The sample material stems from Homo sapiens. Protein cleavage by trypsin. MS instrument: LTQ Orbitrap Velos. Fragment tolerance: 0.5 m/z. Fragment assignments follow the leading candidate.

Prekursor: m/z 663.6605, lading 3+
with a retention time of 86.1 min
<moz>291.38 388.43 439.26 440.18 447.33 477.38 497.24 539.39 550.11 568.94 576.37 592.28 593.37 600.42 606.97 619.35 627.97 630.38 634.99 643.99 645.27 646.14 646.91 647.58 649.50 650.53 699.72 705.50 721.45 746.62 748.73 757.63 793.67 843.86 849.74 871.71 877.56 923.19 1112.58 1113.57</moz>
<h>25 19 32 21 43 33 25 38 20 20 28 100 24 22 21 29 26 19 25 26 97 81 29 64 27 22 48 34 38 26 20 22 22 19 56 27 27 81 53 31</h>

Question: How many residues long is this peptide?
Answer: Peptide length = 14 residues.

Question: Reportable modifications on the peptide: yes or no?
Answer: The answer is yes: an iTRAQ 4-plex tag on the N-terminus and an iTRAQ 4-plex tag on K13.

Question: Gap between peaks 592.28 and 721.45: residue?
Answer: The gap is 129.17, which matches glutamate (E), residue mass 129.04.

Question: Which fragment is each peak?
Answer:
  447.33 y2
  576.37 y3
  647.58 y4
  746.62 y5
  877.56 y6
  439.26 y6 2+
  497.24 y7 2+
  634.99 y9 2+
  699.72 y10 2+
  849.74 y13 2+
  477.38 b3
  592.28 b4
  721.45 b5
  1112.58 b8
  630.38 y4-NH3
  388.43 b2-H2O
  593.37 b4 isotope
  1113.57 b8 isotope

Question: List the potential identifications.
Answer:
1) (+144.10)-FNADEFEDMVAEK(+144.10)R, confident